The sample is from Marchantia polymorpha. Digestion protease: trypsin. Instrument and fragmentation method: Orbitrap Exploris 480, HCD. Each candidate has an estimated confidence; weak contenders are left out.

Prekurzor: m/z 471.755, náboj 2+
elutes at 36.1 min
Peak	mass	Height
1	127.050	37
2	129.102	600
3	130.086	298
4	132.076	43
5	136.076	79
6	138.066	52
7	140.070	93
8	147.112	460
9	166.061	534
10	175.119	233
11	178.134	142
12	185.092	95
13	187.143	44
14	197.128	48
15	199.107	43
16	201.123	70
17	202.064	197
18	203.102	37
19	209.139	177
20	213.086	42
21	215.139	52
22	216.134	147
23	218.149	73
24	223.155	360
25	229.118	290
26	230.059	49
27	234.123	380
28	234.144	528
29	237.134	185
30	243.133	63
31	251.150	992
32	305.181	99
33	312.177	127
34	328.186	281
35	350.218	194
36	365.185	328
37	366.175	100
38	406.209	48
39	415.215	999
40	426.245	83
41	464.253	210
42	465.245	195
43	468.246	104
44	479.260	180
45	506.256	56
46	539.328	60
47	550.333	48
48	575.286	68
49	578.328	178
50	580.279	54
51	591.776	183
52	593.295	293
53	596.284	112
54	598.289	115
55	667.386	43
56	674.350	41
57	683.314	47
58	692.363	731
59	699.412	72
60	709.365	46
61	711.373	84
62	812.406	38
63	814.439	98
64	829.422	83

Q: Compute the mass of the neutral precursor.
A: 941.495 Da, the result of (m/z minus 1.00728) times 2.

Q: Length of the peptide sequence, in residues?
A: The peptide is 8 residues long.

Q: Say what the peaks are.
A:
mz,ion
147.11,y1 +K
234.14,y2 +S
365.19,y3 +M
464.25,y4 +V
593.30,y5 +E
692.36,y6 +V
829.42,y7 +H
415.22,y7(2+)
251.15,b2 +LH
350.22,b3 +V
479.26,b4 +E
578.33,b5 +V
709.37,b6 +M
129.10,y1-18
130.09,y1-17
216.13,y2-18
575.29,y5-18
674.35,y6-18
406.21,y7-18(2+)
223.16,a2
550.33,a5
201.12,VE-28 internal
209.14,HV-28 internal
229.12,VE internal
237.13,HV internal
328.19,VEV internal
366.18,HVE internal
465.25,HVEV internal

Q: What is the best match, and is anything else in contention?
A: LHVEVMSK
Estimated probability: 0.99

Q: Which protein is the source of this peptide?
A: Plant synaptotagmin (AXG93_4510s1180, A0A176WG74), residues 481 to 488 (shared; other genes: 1).